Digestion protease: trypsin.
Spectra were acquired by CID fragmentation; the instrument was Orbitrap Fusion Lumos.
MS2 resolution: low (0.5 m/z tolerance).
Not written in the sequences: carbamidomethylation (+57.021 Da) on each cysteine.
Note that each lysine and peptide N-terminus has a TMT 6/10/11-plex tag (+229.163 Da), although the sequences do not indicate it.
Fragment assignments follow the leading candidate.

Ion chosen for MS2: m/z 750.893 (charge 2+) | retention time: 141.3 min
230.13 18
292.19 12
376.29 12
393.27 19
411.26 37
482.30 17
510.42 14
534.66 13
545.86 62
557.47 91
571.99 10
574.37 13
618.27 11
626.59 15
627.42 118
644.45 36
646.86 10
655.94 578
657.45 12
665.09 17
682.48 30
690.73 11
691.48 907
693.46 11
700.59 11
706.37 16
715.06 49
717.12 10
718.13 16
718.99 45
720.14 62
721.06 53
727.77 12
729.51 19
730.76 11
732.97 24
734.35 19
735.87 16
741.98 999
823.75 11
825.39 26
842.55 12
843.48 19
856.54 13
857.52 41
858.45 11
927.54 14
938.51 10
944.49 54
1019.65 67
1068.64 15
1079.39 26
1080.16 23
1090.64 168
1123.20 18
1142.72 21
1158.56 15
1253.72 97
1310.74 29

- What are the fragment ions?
  y4 = 411.26; y5 +A = 482.30; y8 +PDY = 857.52; y9 +S = 944.49; b3 +LTI = 557.47; b4 +S = 644.45; b7 +PDY = 1019.65; b8 +A = 1090.64; b9 +Y = 1253.72; b10 +G = 1310.74; b4-NH3 or y6-H2O = 627.42; precursor-H2O++ = 741.98; y8 M+1 = 858.45

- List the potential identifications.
  LTISPDYAYGAT (prob. 99%)

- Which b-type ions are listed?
  b3, b4, b7, b8, b9 and b10.

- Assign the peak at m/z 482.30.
  m/z 482.30: y5, the last 5 residues (AYGAT), charge 1+.

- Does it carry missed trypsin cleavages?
  No site was missed.

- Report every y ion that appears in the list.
  y4, y5, y8 and y9.